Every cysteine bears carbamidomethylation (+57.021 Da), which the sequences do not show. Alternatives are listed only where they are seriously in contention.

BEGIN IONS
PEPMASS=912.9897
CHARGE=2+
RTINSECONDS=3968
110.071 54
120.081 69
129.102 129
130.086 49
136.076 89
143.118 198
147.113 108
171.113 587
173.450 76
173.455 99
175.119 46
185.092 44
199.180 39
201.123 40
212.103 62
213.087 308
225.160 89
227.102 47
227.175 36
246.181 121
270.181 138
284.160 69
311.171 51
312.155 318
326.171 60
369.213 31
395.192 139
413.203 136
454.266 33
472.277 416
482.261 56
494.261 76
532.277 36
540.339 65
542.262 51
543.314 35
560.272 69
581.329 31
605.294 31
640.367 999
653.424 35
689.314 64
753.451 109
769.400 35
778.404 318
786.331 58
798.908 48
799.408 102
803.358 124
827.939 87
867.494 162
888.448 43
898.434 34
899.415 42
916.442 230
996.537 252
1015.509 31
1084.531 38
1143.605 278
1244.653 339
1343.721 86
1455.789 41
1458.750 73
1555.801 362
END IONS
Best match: AVVPDVTFENIPAPEVK (prob. 99%)
Formula: C84H133N19O26 | Calculated monoisotopic mass: 1823.9669 Da | Error: -1.1 ppm | Cleavages seen: 14 of 16 | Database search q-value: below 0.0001 | Organism: Sulfurospirillum multivorans | Measured neutral mass: 1823.965 Da
Peak annotations: 120.081 imm(F), 129.102 y1-H2O+, 130.086 y1-NH3+, 143.118 a2+, 147.113 y1+, 171.113 b2+, 185.092 internal PD-CO, 201.123 internal VT, 213.087 internal PD, 227.102 internal PE, 246.181 y2+, 270.181 b3+, 312.155 internal VPD, 326.171 internal PEV, 395.192 internal PAPE, 413.203 internal PDVT, 454.266 y4-H2O+, 472.277 y4+, 482.261 b5+, 494.261 internal PAPEV, 543.314 y5+, 560.272 internal PDVTF, 581.329 b6+, 640.367 y6+, 689.314 internal PDVTFE, 753.451 y7+, 769.400 y14-H2O++, 778.404 y14++, 827.939 y15++, 867.494 y8+, 996.537 y9+, 1143.605 y10+, 1244.653 y11+, 1343.721 y12+, 1458.750 y13+, 1555.801 y14+

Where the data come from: The study's record names Sulfurospirillum multivorans and Sulfurospirillum cavolei NBRC 109482. Sample conditions: material: cells; extract: crude extract, short SDS gel cleanup. Enzyme used for proteolysis: trypsin. Mass spectrometer: Orbitrap Fusion. Fragmentation method: HCD.